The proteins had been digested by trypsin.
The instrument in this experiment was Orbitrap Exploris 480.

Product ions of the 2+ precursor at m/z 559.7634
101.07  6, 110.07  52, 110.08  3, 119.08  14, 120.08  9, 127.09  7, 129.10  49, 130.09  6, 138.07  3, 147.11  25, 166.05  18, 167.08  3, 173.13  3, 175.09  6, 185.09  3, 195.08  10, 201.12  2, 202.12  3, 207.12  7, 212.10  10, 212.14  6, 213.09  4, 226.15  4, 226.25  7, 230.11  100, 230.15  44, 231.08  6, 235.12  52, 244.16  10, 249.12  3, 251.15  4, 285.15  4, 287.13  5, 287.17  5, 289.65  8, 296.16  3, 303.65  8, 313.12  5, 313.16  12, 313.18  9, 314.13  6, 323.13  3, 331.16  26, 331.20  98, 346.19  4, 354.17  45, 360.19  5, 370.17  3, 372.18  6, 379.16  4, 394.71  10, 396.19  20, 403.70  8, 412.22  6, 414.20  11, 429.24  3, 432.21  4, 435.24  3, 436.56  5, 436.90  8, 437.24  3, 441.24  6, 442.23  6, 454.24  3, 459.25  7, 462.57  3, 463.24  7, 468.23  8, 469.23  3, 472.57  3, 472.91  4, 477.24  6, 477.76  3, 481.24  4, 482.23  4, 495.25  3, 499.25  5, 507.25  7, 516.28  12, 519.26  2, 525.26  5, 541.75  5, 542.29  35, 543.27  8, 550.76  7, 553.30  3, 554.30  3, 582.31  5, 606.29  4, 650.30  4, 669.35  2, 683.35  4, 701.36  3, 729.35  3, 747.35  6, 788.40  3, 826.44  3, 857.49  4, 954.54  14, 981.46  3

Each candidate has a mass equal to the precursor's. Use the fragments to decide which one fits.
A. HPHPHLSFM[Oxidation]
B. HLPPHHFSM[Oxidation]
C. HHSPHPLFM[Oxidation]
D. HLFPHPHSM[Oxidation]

(A)
Totals of matched b and y ions: 13 for A, 6 for B, 5 for C and 4 for D.

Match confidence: very high, 99%
Assignments:
  110.07 imm H
  120.08 imm F
  166.05 y1
  207.12 a2
  235.12 b2
  249.12 y2-64
  303.65 b5^2
  313.12 y2
  354.17 b3-18
  360.19 b6^2
  372.18 b3
  394.71 b7-18^2
  403.70 b7^2
  435.24 PHLS internal
  441.24 a4
  468.23 b8-18^2
  469.23 b4
  477.24 b8^2
  482.23 y8-18^2
  550.76 precursor-18^2
  582.31 PHPHL internal
  606.29 b5
  650.30 y5
  683.35 y6-64
  701.36 b6-18
  747.35 y6
  788.40 b7-18
  981.46 y8